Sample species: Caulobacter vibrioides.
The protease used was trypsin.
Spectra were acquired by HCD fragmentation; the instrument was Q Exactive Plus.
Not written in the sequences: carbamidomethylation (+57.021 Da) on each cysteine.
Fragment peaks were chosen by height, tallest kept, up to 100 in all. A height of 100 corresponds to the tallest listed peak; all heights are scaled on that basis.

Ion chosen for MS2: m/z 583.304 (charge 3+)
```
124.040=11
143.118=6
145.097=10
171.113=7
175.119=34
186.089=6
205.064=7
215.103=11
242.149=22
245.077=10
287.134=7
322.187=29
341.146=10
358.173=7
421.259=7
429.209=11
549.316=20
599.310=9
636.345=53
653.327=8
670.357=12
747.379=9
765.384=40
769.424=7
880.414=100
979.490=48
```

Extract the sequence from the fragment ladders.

The precursor sits at m/z 583.304 with charge 3+, so the neutral mass is 1746.890 Da.

y ions, from the C-terminus, starting at water plus a proton (19.018):
y1 175.119: +156.101 = R
y2 322.187: +147.068 = F
y3 421.259: +99.072 = V
y4 549.316: +128.057 = Q
y5 636.345: +87.029 = S
y6 765.384: +129.039 = E
y7 880.414: +115.030 = D
y8 979.490: +99.076 = V
Delta (MH+ - last y): 768.41 = an unassigned stretch

b series, read from the N-terminus, beginning at a proton (1.007):
b 287.134: +286.127 = an unassigned stretch
b 358.173: +71.039 = A
b 429.209: +71.036 = A
b 599.310: +170.101 = a mass that would fit A + V, or G + L/I
b 670.357: +71.047 = A
b 769.424: +99.067 = V

Reading, N- to C-terminus: {286.127}AA{170.101}AVVDESQVFR (unresolved stretches are given as masses).

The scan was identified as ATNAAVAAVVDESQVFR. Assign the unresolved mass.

Gap 286.127 -> ATN (286.128)
Gap 170.101 -> VA (170.106)
The peptide's calculated mass is 1746.890 Da.

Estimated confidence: 99%
Fragment matches: [(143.118, "int(AV-CO)"), (145.097, "a2"), (171.113, "int(AV)"), (175.119, "y1"), (186.089, "int(NA)"), (215.103, "int(VD)"), (242.149, "int(AAV)"), (245.077, "int(DE)"), (287.134, "b3"), (322.187, "y2"), (341.146, "b4-NH3"), (358.173, "b4"), (421.259, "y3"), (429.209, "b5"), (549.316, "y4"), (599.310, "b7"), (636.345, "y5"), (653.327, "b8-NH3"), (670.357, "b8"), (747.379, "y6-H2O"), (765.384, "y6"), (769.424, "b9"), (880.414, "y7"), (979.490, "y8")]